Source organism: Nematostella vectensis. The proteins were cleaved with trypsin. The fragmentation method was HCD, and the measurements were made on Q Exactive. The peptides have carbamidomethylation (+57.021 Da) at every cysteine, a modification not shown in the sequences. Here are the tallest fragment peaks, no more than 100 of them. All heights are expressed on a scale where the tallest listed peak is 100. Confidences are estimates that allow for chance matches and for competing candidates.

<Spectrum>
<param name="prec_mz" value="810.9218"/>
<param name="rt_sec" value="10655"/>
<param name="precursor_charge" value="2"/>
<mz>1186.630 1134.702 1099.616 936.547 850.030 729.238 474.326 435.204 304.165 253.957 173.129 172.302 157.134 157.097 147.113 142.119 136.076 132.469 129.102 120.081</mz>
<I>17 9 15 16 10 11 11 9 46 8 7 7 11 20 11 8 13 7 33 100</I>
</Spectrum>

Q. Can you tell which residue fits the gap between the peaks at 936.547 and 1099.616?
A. The residue matching the gap of 163.069 is tyrosine (Y), residue mass 163.063.

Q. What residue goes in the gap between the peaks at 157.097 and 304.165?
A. The gap amounts to 147.068; the matching residue is phenylalanine (F) at residue mass 147.068.

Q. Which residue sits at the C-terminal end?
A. Lysine, K.

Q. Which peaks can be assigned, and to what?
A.
m/z 147.11: y1
m/z 474.33: y4
m/z 936.55: y8
m/z 1099.62: y9
m/z 1186.63: y10
m/z 157.10: b1
m/z 304.17: b2
m/z 435.20: b3
m/z 129.10: a1
m/z 120.08: imm. F
m/z 136.08: imm. Y

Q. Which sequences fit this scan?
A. [Carbamyl]-LFMSYFDSLTILK
Certainty: 0.85

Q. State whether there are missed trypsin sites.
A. No missed cleavages.

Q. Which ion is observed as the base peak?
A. Peak at m/z 120.081, assigned imm. F: the immonium ion of phenylalanine.

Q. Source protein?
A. Gelsolin-like domain-containing protein (NEMVEDRAFT_v1g177729, A7RGU9), residues 137 to 149.

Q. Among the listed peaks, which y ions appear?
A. y1, y4, y8, y9 and y10.